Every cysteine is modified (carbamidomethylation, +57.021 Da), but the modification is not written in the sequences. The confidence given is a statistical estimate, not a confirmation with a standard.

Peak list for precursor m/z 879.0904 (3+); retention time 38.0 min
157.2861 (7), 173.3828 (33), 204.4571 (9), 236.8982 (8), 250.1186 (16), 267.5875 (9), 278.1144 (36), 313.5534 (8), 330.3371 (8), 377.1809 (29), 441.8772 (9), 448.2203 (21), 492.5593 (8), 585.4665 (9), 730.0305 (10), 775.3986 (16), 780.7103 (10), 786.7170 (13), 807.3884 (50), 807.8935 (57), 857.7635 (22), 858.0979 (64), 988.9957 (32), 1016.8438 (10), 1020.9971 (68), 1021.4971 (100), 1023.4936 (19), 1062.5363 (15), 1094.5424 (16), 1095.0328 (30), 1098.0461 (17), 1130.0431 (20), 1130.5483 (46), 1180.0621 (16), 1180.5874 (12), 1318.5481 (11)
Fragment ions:
| m/z | ion |
|---|---|
| 1021.4971 | y17++ 13C |
| 1020.9971 | y17++ |
| 858.0979 | p-CH4SO+++ 13C |
| 807.8935 | y13++ 13C |
| 807.3884 | y13++ |
| 1130.5483 | y19++ 13C |
| 278.1144 | b2 |
| 988.9957 | y17-CH4SO++ |
| 377.1809 | b3 |
| 857.7635 | p-CH4SO+++ |
| 448.2203 | b4 |
| 1130.0431 | y19++ |
| 1098.0461 | y19-CH4SO++ |
| 1094.5424 | y18++ |
| 250.1186 | a2 |
| 1062.5363 | y18-CH4SO++ |
Suggested sequence: NYVAFPSKDPQFHM[+15.9949]NAGFFVFR
Certainty: tentative, 60%
Neutral mass: 2634.249 Da

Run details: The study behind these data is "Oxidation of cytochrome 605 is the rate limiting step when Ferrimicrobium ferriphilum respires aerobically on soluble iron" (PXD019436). The sample was sourced from Ferrimicrobium acidiphilum DSM 19497. Sample details: strain: DSM 19497; material: cells. Digestion of the proteins employed trypsin. The mass spectrometer used was Orbitrap Fusion, with HCD as the fragmentation method.